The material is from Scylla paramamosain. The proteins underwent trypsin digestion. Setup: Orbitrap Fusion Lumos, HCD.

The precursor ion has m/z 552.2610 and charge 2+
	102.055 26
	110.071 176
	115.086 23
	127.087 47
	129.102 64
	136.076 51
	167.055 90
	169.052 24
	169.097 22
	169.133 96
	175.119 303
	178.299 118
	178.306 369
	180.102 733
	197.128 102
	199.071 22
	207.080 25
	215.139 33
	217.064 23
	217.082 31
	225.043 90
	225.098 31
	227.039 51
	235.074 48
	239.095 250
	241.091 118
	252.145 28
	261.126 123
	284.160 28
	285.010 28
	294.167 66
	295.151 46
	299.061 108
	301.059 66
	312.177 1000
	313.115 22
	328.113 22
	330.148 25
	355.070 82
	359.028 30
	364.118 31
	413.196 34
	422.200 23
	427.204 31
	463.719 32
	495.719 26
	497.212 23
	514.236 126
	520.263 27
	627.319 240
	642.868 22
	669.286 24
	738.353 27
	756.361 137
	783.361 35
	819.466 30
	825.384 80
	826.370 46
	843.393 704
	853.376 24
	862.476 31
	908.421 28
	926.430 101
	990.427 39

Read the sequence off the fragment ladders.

For the precursor at m/z 552.2610 in charge state 2+, the neutral mass is 1102.507 Da.

From the C-terminus, the y series, with water plus one proton (19.018) as its origin:
y1 175.119: +156.101 = R
y2 312.177: +137.058 = H
y3 427.204: +115.027 = D
y4 514.236: +87.032 = S
y5 627.319: +113.083 = L/I
y6 756.361: +129.042 = E
y7 843.393: +87.032 = S
y8 990.427: +147.034 = M(+15.99)
Step from the last y ion to MH+: 113.09 = L/I

Peptide match LM[Oxidation]SELSDHR; calc. mass 1102.508 Da. The steps do not tell L from I, so the letters chosen there are not shown by the ladders.

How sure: 0.99
Peak annotations:
mz,ion
312.177,y2
843.393,y7
175.119,y1
627.319,y5
110.071,imm(H)
756.361,y6
514.236,y4
261.126,b2
197.128,b2-CH4SO
926.430,y8-CH4SO
825.384,y7-H2O
294.167,y2-H2O
235.074,internal M[Oxidation]S
295.151,y2-NH3
826.370,y7-NH3
990.427,y8
413.196,y7-H2O++
463.719,y8-CH4SO++
427.204,y3
217.082,internal SE
364.118,internal M[Oxidation]SE
284.160,b3-CH4SO
520.263,precursor-CH4SO++
738.353,y6-H2O
495.719,y8++
102.055,imm(E)
330.148,b3-H2O
207.080,internal M[Oxidation]S-CO
422.200,y7++
217.064,internal M[Oxidation]S-H2O
497.212,y4-NH3
199.071,internal SE-H2O